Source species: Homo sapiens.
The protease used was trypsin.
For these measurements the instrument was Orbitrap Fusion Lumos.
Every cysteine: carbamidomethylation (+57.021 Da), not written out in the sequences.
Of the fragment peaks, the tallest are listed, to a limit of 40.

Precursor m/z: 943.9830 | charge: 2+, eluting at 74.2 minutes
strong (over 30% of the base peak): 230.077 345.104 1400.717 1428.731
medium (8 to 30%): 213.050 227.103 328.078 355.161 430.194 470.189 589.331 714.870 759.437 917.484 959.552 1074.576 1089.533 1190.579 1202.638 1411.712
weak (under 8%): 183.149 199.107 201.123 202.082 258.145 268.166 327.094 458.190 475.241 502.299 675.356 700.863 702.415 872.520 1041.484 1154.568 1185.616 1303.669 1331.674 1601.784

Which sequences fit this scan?
1) ATISNPITGDLETVHYR	99%

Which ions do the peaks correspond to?
  475.241 y(3)
  675.356 y(5)
  917.484 y(7)
  1089.533 y(9)
  1190.579 y(10)
  1303.669 y(11)
  1400.717 y(12)
  700.863 y(12)^2
  1601.784 y(14)
  268.166 b(3)-H2O

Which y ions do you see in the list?
y3, y5, y7, y9, y10, y11, y12 and y14.